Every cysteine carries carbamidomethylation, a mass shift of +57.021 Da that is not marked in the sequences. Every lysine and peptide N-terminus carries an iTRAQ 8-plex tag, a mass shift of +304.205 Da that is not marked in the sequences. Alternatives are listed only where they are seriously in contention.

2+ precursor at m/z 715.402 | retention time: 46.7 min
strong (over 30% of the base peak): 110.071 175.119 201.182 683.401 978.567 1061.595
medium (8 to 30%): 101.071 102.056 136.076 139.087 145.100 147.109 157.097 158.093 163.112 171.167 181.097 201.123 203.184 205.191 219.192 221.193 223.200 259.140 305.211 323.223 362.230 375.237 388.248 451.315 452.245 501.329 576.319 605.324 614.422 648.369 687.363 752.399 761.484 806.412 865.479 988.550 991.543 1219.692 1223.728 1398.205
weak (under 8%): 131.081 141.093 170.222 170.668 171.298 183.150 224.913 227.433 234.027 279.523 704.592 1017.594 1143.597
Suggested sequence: M(+15.99)LLFTEVTR
Probability correct: 99%
Mods: oxidation on M1; Explained intensity: 27%; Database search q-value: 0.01; Precursor neutral mass: 1428.789 Da; Residues whose order the peaks leave open: T5-E6, V7-T8
Marked peaks:
- y1, 175.119
- y3, 375.237
- y5, 605.324
- y6, 752.399
- y7, 865.479
- y8, 978.567
- b1, 452.245
- y1-NH3, 158.093
- y2-NH3, 259.140
- b3-CH4SO, 614.422
- b4-CH4SO, 761.484
- immonium E, 102.056
- whole tag, 305.211

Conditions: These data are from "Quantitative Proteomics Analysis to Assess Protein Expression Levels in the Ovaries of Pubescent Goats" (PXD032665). Taxon: Capra hircus. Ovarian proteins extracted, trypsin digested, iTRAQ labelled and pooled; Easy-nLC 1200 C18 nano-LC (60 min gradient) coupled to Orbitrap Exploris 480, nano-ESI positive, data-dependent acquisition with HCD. Recorded for this sample: strain: Anhui white goat; material: ovary; itraq mix: prepubertal and pubertal ovaries. The enzyme used for digestion was trypsin.